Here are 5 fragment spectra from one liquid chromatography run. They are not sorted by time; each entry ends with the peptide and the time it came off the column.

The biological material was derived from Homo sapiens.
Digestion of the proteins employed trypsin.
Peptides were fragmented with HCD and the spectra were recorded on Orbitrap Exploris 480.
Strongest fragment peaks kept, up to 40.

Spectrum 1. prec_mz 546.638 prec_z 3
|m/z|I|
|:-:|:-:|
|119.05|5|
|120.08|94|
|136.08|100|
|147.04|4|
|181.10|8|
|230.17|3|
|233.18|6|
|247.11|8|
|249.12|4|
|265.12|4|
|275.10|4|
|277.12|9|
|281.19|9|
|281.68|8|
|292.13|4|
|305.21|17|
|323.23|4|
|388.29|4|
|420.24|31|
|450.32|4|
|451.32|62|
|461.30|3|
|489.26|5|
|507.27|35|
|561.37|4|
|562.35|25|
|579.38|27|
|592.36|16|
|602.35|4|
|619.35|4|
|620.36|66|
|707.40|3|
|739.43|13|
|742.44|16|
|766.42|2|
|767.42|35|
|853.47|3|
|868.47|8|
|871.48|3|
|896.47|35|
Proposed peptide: [+304.2071]-N[+0.9840]SLFEYQK[+304.2071] [99%]
Ion assignments: 136.08 is immonium Y, 120.08 is immonium F, 620.36 is b3, 451.32 is y1, 896.47 is b5, 507.27 is b2, 767.42 is b4, 420.24 is b1, 579.38 is y2, 562.35 is y2-NH3, 305.21 is tag ion, 742.44 is y3, 592.36 is a3, 739.43 is a4, 277.12 is int FE, 868.47 is a5, 281.68 is y2-NH3²⁺, 489.26 is b2-H2O, 602.35 is b3-H2O, 292.13 is int YQ, 561.37 is y2-H2O, 249.12 is int FE-CO, 853.47 is y4-H2O, 871.48 is y4
Eluted at 76.5 min

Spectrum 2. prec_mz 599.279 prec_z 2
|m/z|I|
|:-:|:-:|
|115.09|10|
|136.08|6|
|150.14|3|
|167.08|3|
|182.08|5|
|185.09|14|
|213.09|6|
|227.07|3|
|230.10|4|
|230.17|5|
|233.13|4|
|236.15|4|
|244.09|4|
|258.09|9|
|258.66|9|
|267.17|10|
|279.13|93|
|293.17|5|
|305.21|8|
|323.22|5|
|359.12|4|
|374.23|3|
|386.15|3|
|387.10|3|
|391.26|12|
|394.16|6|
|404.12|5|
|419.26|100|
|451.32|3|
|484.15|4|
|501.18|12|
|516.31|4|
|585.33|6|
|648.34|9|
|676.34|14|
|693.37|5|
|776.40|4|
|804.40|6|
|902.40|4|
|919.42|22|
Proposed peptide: [+304.2071]-NPC[+57.0215]QDPY [99%]
Ion assignments: 419.26 is b1, 279.13 is y2, 919.42 is b5, 185.09 is int DP-CO, 676.34 is b3, 391.26 is a1, 501.18 is int PC[+57.0215]QD, 648.34 is a3, 258.09 is int PC[+57.0215], 305.21 is tag ion, 804.40 is b4, 394.16 is y3, 136.08 is immonium Y, 213.09 is int DP, 182.08 is y1, 404.12 is int C[+57.0215]QD, 230.10 is int PC[+57.0215]-CO, 244.09 is int QD, 516.31 is b2, 902.40 is b5-NH3, 776.40 is a4, 386.15 is int PC[+57.0215]Q
Eluted at 45.8 min

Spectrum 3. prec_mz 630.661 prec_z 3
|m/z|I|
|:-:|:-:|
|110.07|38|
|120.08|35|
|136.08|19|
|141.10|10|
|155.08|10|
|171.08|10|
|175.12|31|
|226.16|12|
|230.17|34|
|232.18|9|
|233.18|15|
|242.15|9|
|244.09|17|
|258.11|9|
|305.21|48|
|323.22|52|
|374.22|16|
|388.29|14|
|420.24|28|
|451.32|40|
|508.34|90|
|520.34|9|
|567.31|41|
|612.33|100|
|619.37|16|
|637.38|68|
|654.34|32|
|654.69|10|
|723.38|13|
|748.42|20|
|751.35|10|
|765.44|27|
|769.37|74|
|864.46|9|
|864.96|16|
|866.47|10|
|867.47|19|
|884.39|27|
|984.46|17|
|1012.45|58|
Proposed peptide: [+304.2071]-N[+0.9840]FSDN[+0.9840]QLQEGK[+304.2071] [98%]
Ion assignments: 508.34 is y2, 769.37 is b4, 637.38 is y3, 1012.45 is b6, 305.21 is tag ion, 567.31 is b2, 451.32 is y1, 120.08 is immonium F, 654.34 is b3, 420.24 is b1, 884.39 is b5, 765.44 is y4, 748.42 is y4-NH3, 244.09 is int N[+0.9840]Q, 984.46 is a6, 374.22 is y4-H2O²⁺, 619.37 is y3-H2O, 226.16 is y1²⁺, 751.35 is b4-H2O, 258.11 is int QE, 242.15 is int QL
Eluted at 60.3 min

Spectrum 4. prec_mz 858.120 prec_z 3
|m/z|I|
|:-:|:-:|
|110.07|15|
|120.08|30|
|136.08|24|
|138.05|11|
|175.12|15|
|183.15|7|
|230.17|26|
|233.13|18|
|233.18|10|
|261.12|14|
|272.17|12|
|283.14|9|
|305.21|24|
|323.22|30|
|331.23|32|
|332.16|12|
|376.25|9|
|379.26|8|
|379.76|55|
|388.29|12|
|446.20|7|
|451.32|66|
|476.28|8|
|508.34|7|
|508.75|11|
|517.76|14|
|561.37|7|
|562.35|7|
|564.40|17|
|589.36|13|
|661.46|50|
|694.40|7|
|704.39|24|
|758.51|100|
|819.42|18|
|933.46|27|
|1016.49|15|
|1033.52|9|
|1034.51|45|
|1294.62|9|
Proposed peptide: [+304.2071]-GNIDN[+0.9840]NTPYANSFTPPIK[+304.2071] [98%]
Ion assignments: 758.51 is y4, 451.32 is y1, 379.76 is y4²⁺, 661.46 is y3, 1034.51 is b7, 331.23 is y3²⁺, 120.08 is immonium F, 933.46 is b6, 305.21 is tag ion, 704.39 is b4, 136.08 is immonium Y, 233.13 is int PY-CO, 819.42 is b5, 564.40 is y2, 1016.49 is b7-H2O, 261.12 is int PY, 589.36 is b3, 332.16 is int PYA, 1294.62 is b9, 476.28 is b2, 561.37 is a3, 446.20 is int PYAN
Eluted at 85.9 min

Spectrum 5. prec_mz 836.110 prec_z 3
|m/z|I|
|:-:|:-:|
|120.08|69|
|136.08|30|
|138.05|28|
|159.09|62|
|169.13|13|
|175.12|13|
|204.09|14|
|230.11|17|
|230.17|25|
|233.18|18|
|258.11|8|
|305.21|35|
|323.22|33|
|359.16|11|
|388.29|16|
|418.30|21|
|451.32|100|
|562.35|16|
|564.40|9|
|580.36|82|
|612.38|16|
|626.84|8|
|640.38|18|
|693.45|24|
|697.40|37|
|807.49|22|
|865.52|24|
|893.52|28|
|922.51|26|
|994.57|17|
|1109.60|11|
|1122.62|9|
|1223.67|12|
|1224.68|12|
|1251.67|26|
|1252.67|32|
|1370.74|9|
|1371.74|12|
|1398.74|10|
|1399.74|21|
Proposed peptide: LREQLGPVTQEFWDNLEK[+304.2071] [99%]
Ion assignments: 451.32 is y1, 580.36 is y2, 120.08 is immonium F, 159.09 is immonium W, 697.40 is b6, 305.21 is tag ion, 1252.67 is b11+i, 893.52 is b8, 922.51 is y5, 1251.67 is b11, 865.52 is a8, 693.45 is y3, 807.49 is y4, 640.38 is b5, 230.11 is int TQ, 994.57 is b9, 562.35 is y2-H2O, 612.38 is a5, 1371.74 is a12+i, 1224.68 is a11+i, 1223.67 is a11, 359.16 is int TQE, 1398.74 is b12, 1370.74 is a12, 1122.62 is b10, 258.11 is int EQ
Eluted at 90.0 min